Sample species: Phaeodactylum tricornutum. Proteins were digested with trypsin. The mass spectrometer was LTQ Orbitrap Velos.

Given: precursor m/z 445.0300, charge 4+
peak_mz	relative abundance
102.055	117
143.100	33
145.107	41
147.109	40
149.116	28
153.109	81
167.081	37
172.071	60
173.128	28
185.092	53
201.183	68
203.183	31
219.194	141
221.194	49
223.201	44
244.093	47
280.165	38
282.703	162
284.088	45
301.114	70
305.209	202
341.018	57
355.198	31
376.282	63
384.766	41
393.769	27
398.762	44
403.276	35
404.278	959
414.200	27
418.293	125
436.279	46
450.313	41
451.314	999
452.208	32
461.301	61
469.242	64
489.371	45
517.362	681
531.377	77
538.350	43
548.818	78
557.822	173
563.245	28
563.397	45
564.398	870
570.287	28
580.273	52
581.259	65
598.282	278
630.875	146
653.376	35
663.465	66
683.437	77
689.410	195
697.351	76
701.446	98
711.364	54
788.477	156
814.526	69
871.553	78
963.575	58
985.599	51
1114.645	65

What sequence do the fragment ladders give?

The precursor at m/z 445.0300, charge 4+, has a neutral mass of 1776.091 Da.

The y ladder begins at 19.018 (water plus a proton) and is read from the C-terminus:
y1 451.314: +432.296 = K(+304.21)
y2 564.398: +113.084 = L/I
y3 663.465: +99.067 = V
y 963.575: +300.110 = a gap (could be H + Y, or N + W, in either order)
Subtract the last y ion from the whole peptide (MH+): 813.52 = a stretch of undetermined residues

b ladder, starting at 1.007 for a proton, read from the N-terminus:
b1 404.278: +403.271 = V with the terminal +304.21
b2 517.362: +113.084 = L/I
b4 701.446: +184.084 = a gap (could be P + S, in either order)
b5 814.526: +113.080 = L/I
b6 871.553: +57.027 = G
b7 985.599: +114.046 = N
b8 1114.645: +129.046 = E
From: last b ion; to: whole peptide (MH+ - H2O); difference: 644.44 = a stretch of undetermined residues

Partial sequence: [+304.2054]-VL<gap 184.084>LGNEVLK[+304.2054]. L stands for leucine or isoleucine, which have the same mass.

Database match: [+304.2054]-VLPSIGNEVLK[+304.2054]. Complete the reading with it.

184.084: PS, 184.085 by calculation
Its calculated mass is 1776.097 Da, and the precursor gives 1776.091.

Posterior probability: 0.99
Fragment ions: y1 = 451.314, y2 = 564.398, y2(2+) = 282.703, y3 = 663.465, y6 = 963.575, y9(2+) = 630.875, b1 = 404.278, b2 = 517.362, b4 = 701.446, b5 = 814.526, b6 = 871.553, b7 = 985.599, b8 = 1114.645, b4-H2O = 683.437, a1 = 376.282, a2 = 489.371, internal PS-H2O = 167.081, internal GN = 172.071, internal PS = 185.092, internal NE = 244.093, internal GNE = 301.114, internal PSIG = 355.198, internal PSIGNE = 598.282, E immonium = 102.055, whole tag = 305.209